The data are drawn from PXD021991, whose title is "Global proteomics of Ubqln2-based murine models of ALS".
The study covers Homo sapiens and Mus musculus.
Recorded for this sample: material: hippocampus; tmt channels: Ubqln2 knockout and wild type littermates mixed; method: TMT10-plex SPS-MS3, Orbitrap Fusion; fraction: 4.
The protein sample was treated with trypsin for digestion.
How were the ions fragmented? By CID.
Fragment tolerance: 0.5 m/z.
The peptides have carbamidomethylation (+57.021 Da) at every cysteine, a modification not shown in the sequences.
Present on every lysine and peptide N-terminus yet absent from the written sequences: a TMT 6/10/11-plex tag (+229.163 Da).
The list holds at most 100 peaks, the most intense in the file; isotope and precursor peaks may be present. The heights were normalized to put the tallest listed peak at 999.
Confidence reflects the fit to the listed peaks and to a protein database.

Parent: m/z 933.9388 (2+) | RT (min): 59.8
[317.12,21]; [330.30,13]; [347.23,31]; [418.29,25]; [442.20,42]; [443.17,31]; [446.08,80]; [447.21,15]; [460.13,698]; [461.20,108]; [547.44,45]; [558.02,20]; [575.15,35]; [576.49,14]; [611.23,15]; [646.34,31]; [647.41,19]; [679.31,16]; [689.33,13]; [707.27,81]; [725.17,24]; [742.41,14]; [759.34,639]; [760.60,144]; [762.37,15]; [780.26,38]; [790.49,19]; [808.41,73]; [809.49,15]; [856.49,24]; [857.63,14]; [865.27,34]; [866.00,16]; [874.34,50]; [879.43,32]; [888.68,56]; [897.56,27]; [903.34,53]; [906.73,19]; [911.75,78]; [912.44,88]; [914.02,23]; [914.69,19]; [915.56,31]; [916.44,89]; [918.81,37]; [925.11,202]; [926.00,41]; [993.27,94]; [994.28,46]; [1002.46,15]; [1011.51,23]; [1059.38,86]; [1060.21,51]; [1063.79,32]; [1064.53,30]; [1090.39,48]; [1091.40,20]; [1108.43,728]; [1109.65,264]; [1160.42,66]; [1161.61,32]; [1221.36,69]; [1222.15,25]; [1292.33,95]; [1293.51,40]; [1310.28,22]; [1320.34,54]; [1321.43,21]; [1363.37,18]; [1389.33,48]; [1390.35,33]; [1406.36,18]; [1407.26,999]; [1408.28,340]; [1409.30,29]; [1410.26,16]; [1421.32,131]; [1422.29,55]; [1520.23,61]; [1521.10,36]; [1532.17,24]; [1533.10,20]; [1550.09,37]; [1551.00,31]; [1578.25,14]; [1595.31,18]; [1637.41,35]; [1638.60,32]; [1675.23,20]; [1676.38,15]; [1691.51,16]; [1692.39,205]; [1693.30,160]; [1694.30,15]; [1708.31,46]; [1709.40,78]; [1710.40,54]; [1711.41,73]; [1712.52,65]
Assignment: SETCTGQDLADLGDR, 0.99
Modifications: only the fixed ones
Elemental formula: C71[13C]4H124N21[15N]O31S
Theoretical neutral mass: 1865.8628 Da
Explained intensity: 71%
Bond coverage: 13 of 14
Precursor neutral mass: 1865.863 Da
Marked peaks: 317.12 is b1, 347.23 is y3, 418.29 is a2, 442.20 is y4-H2O, 446.08 is b2, 447.21 is b2 isotope, 460.13 is y4, 461.20 is y4 isotope, 575.15 is y5, 646.34 is y6, 707.27 is b4, 759.34 is y7, 780.26 is a5, 808.41 is b5, 809.49 is b5 isotope, 865.27 is b6, 874.34 is y8, 925.11 is precursor-H2O++, 993.27 is b7, 994.28 is b7 isotope, 1059.38 is y10, 1060.21 is y10 isotope, 1090.39 is b8-H2O, 1108.43 is b8, 1160.42 is y11, 1161.61 is y11 isotope, 1221.36 is b9, 1292.33 is b10, 1293.51 is b10 isotope, 1320.34 is y12, 1321.43 is y12 isotope, 1389.33 is b11-H2O, 1407.26 is b11, 1408.28 is b11 isotope, 1421.32 is y13, 1422.29 is y13 isotope, 1692.39 is b14, 1693.30 is b14 isotope